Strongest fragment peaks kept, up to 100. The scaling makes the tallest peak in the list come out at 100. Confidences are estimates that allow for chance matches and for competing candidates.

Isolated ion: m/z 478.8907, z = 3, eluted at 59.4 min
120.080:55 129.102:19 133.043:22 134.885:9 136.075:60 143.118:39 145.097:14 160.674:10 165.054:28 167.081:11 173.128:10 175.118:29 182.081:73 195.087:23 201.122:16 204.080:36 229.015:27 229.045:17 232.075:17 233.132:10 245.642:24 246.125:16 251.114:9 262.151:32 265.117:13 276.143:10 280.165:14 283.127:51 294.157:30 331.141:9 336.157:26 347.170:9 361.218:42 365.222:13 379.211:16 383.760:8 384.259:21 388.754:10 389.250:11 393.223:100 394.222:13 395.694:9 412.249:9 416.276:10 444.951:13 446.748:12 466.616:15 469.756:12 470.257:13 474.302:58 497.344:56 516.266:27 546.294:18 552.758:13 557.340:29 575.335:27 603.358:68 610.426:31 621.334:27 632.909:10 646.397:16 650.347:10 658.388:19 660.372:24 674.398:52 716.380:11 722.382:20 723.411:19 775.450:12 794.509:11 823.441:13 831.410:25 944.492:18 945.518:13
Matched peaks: immonium F (120.08) | a(1) (133.04) | y(1) (175.12) | a(2) (204.08) | b(2) (232.08) | b(3) (331.14) | y(3) (379.21) | y(4) (516.27) | y(9)(2+) (552.76) | y(6) (716.38) | y(7) (831.41) | y(8) (944.49)
Match: C(+57.02)AVC(+57.02)LDTVHFGR
Match confidence: 0.99
Other possibilities: none in contention
Modifications: carbamidomethylation on C1 and carbamidomethylation on C4
Monoisotopic mass: 1433.6544 Da
Error: -2.9 ppm
Explained intensity: 16%
Cleavages seen: 8 of 11
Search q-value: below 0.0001
Species: Homo sapiens
Observed mass: 1433.650 Da
Order not shown by the fragments: C1-A2, T7-V8, F10-G11

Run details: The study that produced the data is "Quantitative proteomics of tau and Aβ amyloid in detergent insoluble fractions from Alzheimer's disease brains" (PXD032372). organism=Homo sapiens. Sample conditions: material: frontal cortex; clinical group: Alzheimer's disease. Proteins were digested with trypsin. Instrument used: Orbitrap Eclipse. Fragmentation used: HCD.